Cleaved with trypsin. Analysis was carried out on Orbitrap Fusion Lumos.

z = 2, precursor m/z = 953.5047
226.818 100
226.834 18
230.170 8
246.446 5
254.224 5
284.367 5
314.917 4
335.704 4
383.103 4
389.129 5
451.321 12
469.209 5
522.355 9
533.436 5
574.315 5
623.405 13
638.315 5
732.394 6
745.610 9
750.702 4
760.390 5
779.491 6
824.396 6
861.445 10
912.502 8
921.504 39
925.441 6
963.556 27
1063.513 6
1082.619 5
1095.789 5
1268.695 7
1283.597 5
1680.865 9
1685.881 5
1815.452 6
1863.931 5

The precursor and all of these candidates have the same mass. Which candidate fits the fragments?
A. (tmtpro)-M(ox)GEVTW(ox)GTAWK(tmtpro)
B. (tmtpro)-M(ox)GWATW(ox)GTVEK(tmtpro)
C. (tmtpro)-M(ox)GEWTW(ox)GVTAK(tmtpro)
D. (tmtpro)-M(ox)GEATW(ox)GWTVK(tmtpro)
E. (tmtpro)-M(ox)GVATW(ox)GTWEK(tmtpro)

C = (tmtpro)-M(ox)GEWTW(ox)GVTAK(tmtpro). The number of matched b and y ions is 3 for A, 1 for B, 10 for C, 3 for D and 1 for E.

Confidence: 90%
Peak assignments: y1 at 451.321; y2 at 522.355; b3-CH4SO at 574.315; y3 at 623.405; b3 at 638.315; b4-CH4SO at 760.390; y5 at 779.491; b4 at 824.396; b5-CH4SO at 861.445; parent-CH4SO(2+) at 921.504; b5 at 925.441; y6-H2O at 963.556; b6-CH4SO at 1063.513; y7 at 1082.619; y8 at 1268.695; b8 at 1283.597